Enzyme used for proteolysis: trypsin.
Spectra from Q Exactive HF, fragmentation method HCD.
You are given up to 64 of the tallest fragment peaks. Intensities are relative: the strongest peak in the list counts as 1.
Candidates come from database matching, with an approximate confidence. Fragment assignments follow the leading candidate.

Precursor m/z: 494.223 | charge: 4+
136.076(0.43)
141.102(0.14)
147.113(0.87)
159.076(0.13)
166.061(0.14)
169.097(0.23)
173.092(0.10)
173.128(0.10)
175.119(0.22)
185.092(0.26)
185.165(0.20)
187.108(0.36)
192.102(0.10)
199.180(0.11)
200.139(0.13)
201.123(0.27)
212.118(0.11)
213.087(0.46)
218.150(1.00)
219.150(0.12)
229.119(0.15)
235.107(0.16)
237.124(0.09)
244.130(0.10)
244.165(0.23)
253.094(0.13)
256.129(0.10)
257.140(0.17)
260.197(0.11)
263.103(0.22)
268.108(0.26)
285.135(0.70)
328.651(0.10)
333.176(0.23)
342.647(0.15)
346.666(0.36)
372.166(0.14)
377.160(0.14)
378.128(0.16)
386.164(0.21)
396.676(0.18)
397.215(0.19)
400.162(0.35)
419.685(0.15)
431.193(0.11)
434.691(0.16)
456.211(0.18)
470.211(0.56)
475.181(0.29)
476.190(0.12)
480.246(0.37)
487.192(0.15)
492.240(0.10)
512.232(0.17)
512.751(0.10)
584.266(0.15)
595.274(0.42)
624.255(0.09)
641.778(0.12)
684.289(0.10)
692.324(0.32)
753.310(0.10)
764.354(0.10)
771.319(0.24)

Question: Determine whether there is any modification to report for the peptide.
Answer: No, there is none to report.

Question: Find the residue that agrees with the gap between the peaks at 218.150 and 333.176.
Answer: With a residue mass of 115.027, aspartate (D) matches the gap of 115.026.

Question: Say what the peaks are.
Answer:
- 218.150: y2
- 147.113: y1
- 285.135: b2
- 470.211: b8(2+)
- 213.087: internal-DP
- 595.274: y5
- 480.246: y4
- 346.666: y6(2+)
- 400.162: b3
- 692.324: y6
- 475.181: internal-DPDF
- 201.123: y2-NH3
- 185.092: internal-SP
- 771.319: b6
- 333.176: y3
- 169.097: internal-PA
- 263.103: internal-DF
- 386.164: b6(2+)
- 512.232: internal-PALDD
- 257.140: a2
- 235.107: internal-DF-CO
- 378.128: internal-DFD
- 434.691: b7(2+)
- 229.119: internal-LD
- 487.192: internal-DFHS
- 584.266: b10(2+)
- 342.647: b5(2+)
- 141.102: internal-PA-CO
- 377.160: b6-H2O(2+)
- 372.166: a3
- 253.094: internal-HD
- 200.139: y2-H2O
- 641.778: b11(2+)
- 753.310: b6-H2O
- 684.289: b5
- 256.129: internal-SPA

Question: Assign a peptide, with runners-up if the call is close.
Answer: FHDFHSPALDDPDFDAK (firm)

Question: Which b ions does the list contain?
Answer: b2, b3, b5, b6, b7, b8, b10 and b11.

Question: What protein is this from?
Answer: Receptor-mediated endocytosis 1 isoform II (Q7KFZ3, Caenorhabditis elegans), residues 322 to 338; it is shared, with other genes numbering 1.

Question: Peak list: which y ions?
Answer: y1, y2, y3, y4, y5 and y6.

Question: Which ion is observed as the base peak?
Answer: At m/z 218.150: y2, corresponding to the last 2 residues (AK), charge 1+.